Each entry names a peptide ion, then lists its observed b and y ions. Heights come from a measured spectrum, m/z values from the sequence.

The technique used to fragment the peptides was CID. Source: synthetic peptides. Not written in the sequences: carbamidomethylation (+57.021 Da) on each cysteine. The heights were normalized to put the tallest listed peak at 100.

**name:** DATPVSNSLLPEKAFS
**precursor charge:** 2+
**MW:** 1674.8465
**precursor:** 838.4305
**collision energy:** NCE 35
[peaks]
253.118[1%] y2
288.119[1%] b3
324.155[1%] y3
385.172[1%] b4
452.250[3%] y4
484.240[1%] b5
496.277[1%] y9(2+)
553.298[1%] y10(2+)
571.272[1%] b6
581.293[1%] y5
646.348[1%] y12(2+)
678.346[100%] y6
685.315[1%] b7
694.875[34%] y13(2+)
712.375[9%] b14(2+)
745.398[17%] y14(2+)
772.347[3%] b8
780.917[1%] y15(2+)
785.909[26%] b15(2+)
791.430[13%] y7
885.431[5%] b9
904.514[2%] y8
991.546[3%] y9
998.515[48%] b10
1095.568[1%] b11
1105.589[3%] y10
1192.621[6%] y11
1224.611[2%] b12
1291.689[1%] y12
1352.706[2%] b13
1388.742[5%] y13
1423.743[7%] b14
1489.790[1%] y14
1570.811[1%] b15

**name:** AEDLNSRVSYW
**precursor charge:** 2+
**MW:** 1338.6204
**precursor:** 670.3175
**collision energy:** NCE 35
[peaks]
201.087[3%] b2
205.097[31%] y1
316.114[9%] b3
368.160[24%] y2
429.198[4%] b4
443.225[1%] b8(2+)
455.193[5%] y3
456.222[1%] y7(2+)
486.741[1%] b9(2+)
512.764[3%] y8(2+)
543.241[4%] b5
554.261[37%] y4
568.273[42%] b10(2+)
570.278[4%] y9(2+)
630.273[3%] b6
710.362[5%] y5
786.374[22%] b7
797.394[10%] y6
885.442[27%] b8
911.437[15%] y7
972.474[32%] b9
1024.521[3%] y8
1135.538[100%] b10
1139.548[8%] y9

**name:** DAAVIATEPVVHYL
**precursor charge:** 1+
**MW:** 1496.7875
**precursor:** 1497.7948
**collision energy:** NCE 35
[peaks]
432.224[4%] y3
470.261[4%] b5
531.293[4%] y4
541.298[4%] b6
630.361[1%] y5
642.346[2%] b7
727.414[64%] y6
771.388[10%] b8
856.456[3%] y7
868.441[1%] b9
957.504[10%] y8
967.509[3%] b10
1028.541[15%] y9
1066.578[7%] b11
1141.625[12%] y10
1203.637[87%] b12
1240.694[5%] y11
1311.731[6%] y12
1366.700[100%] b13
1382.768[29%] y13

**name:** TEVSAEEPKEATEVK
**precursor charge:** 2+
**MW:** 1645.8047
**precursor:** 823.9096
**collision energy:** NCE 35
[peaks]
231.098[1%] b2
246.181[7%] y2
330.166[6%] b3
375.224[2%] y3
402.727[1%] y7(2+)
417.198[7%] b4
451.253[2%] y8(2+)
476.271[5%] y4
486.238[1%] b9(2+)
488.235[3%] b5
515.774[1%] y9(2+)
547.309[12%] y5
580.296[3%] y10(2+)
586.278[1%] b11(2+)
615.814[11%] y11(2+)
617.278[6%] b6
636.801[1%] b12(2+)
659.330[43%] y12(2+)
676.351[9%] y6
701.323[5%] b13(2+)
708.864[74%] y13(2+)
746.320[10%] b7
750.857[2%] b14(2+)
773.386[6%] y14(2+)
804.446[4%] y7
843.373[1%] b8
901.499[100%] y8
971.468[1%] b9
1030.542[40%] y9
1100.511[10%] b10
1159.584[35%] y10
1171.548[12%] b11
1230.621[16%] y11
1272.595[3%] b12
1317.653[27%] y12
1401.638[25%] b13
1416.722[7%] y13
1500.706[10%] b14

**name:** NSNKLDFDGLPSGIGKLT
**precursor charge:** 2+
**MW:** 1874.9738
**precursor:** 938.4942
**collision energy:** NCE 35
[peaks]
316.125[1%] b3
361.245[2%] y3
418.266[9%] y4
443.274[1%] y9(2+)
444.220[3%] b4
496.228[1%] b9(2+)
529.298[1%] y11(2+)
531.350[2%] y5
552.770[1%] b10(2+)
557.304[11%] b5
588.372[5%] y6
601.296[2%] b11(2+)
644.812[1%] b12(2+)
660.346[1%] y13(2+)
672.331[21%] b6
673.323[4%] b13(2+)
675.404[4%] y7
729.865[2%] b14(2+)
758.376[1%] b15(2+)
772.456[100%] y8
780.935[6%] y15(2+)
819.400[9%] b7
822.423[6%] b16(2+)
837.957[9%] y16(2+)
878.965[63%] b17(2+)
881.473[8%] y17(2+)
885.540[6%] y9
934.427[1%] b8
942.562[16%] y10
991.448[4%] b9
1057.589[12%] y11
1104.532[62%] b10
1201.585[4%] b11
1204.657[30%] y12
1288.617[6%] b12
1319.684[24%] y13
1345.638[3%] b13
1432.768[17%] y14
1458.722[17%] b14
1515.744[4%] b15
1560.863[2%] y15
1643.839[1%] b16
1674.906[1%] y16

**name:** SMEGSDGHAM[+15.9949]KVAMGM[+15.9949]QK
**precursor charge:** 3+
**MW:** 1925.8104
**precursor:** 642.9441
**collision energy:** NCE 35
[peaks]
219.080[8%] b2
240.118[1%] y4(2+)
275.171[1%] y2
341.157[1%] y6(2+)
348.122[3%] b3
401.145[1%] b8(2+)
405.144[1%] b4
422.207[1%] y3
454.738[3%] y8(2+)
479.228[4%] y4
492.176[2%] b5
510.181[1%] b10(2+)
528.256[2%] y9(2+)
574.229[4%] b11(2+)
607.203[5%] b6
610.269[15%] y5
623.763[10%] b12(2+)
632.304[4%] y11(2+)
659.282[4%] b13(2+)
660.815[14%] y12(2+)
664.224[1%] b7
681.306[12%] y6
718.328[6%] y13(2+)
724.802[5%] b14(2+)
753.313[1%] b15(2+)
761.844[7%] y14(2+)
780.374[4%] y7
790.355[53%] y15(2+)
801.283[1%] b8
826.830[1%] b16(2+)
854.876[100%] y16(2+)
872.320[2%] b9
890.860[1%] b17(2+)
908.469[1%] y8
920.396[1%] y17(2+)
1019.356[1%] b10
1055.505[1%] y9
1126.542[1%] y10
1147.451[1%] b11
1246.519[1%] b12
1263.601[1%] y11

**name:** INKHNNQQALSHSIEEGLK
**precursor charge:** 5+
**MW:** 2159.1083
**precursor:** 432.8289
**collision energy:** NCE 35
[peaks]
147.113[3%] y1
159.113[1%] y3(2+)
165.101[1%] b4(3+)
178.618[1%] b3(2+)
203.115[1%] b5(3+)
223.634[1%] y4(2+)
228.134[2%] b2
241.130[2%] b6(3+)
247.148[1%] b4(2+)
260.197[5%] y2
283.816[5%] b7(3+)
288.155[2%] y5(2+)
304.169[4%] b5(2+)
304.831[1%] y8(3+)
317.218[36%] y3
326.502[43%] b8(3+)
333.842[1%] y9(3+)
344.697[23%] y6(2+)
350.181[56%] b9(3+)
356.229[1%] b3
361.191[6%] b6(2+)
371.536[8%] y10(3+)
387.876[8%] b10(3+)
388.213[8%] y7(2+)
395.215[8%] y11(3+)
416.886[16%] b11(3+)
425.220[12%] b7(2+)
446.261[9%] y4
456.743[5%] y8(2+)
462.573[2%] b12(3+)
480.588[16%] y13(3+)
489.249[46%] b8(2+)
491.583[11%] b13(3+)
493.288[1%] b4
500.259[32%] y9(2+)
518.602[4%] y14(3+)
524.768[42%] b9(2+)
529.278[4%] b14(3+)
556.616[100%] y15(3+)
556.801[100%] y10(2+)
572.292[17%] b15(3+)
575.304[5%] y5
592.320[54%] y11(2+)
602.303[1%] y16(3+)
607.331[1%] b5
615.306[1%] b16(3+)
624.826[1%] b11(2+)
634.314[1%] b17(3+)
656.349[2%] y12(2+)
672.008[1%] b18(3+)
688.388[1%] y6
693.355[1%] b12(2+)
721.374[1%] b6
775.420[2%] y7
834.421[1%] y15(2+)
912.479[1%] y8
950.967[1%] b17(2+)
966.998[1%] y17(2+)
1024.019[1%] y18(2+)

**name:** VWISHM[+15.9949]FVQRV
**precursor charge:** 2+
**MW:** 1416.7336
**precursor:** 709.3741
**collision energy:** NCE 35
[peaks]
274.187[13%] y2
286.155[59%] b2
312.169[3%] b5(2+)
385.686[5%] b6(2+)
398.213[2%] y6(2+)
399.239[14%] b3
402.246[29%] y3
459.221[2%] b7(2+)
466.742[26%] y7(2+)
486.271[11%] b4
501.314[32%] y4
510.258[46%] y8(2+)
566.800[60%] y9(2+)
623.330[20%] b5
648.383[48%] y5
650.835[100%] b10(2+)
659.840[40%] y10(2+)
770.365[17%] b6
795.418[36%] y6
917.434[10%] b7
932.477[40%] y7
1016.502[22%] b8
1019.509[86%] y8
1132.593[37%] y9
1144.561[11%] b9
1300.662[1%] b10
1318.672[1%] y10

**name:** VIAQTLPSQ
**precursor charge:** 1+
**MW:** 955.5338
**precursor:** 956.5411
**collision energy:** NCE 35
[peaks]
284.197[1%] b3
331.161[14%] y3
412.255[2%] b4
444.245[8%] y4
513.303[10%] b5
545.293[4%] y5
626.387[100%] b6
673.352[5%] y6
723.440[1%] b7
744.389[8%] y7
810.472[5%] b8
857.473[1%] y8